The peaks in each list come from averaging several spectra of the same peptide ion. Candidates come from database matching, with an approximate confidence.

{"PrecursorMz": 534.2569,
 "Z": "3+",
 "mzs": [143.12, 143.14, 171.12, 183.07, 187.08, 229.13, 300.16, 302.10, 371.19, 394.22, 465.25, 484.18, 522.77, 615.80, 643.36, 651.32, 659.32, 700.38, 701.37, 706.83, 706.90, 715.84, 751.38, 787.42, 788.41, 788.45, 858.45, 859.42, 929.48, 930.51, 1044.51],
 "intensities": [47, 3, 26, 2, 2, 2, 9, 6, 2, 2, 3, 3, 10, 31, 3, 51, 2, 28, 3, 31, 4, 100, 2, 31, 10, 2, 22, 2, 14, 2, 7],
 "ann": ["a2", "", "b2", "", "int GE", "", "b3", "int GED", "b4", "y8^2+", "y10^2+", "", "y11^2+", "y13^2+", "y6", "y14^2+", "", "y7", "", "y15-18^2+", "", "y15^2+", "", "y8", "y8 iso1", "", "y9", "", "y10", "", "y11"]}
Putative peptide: AVEAGEDAASGPGRGEK
Probability correct: 99%
Lower-ranked matches: none found
Chemical formula: C64H105N21O27

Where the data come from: The material is from Zea mays. Which fragmentation method? CID.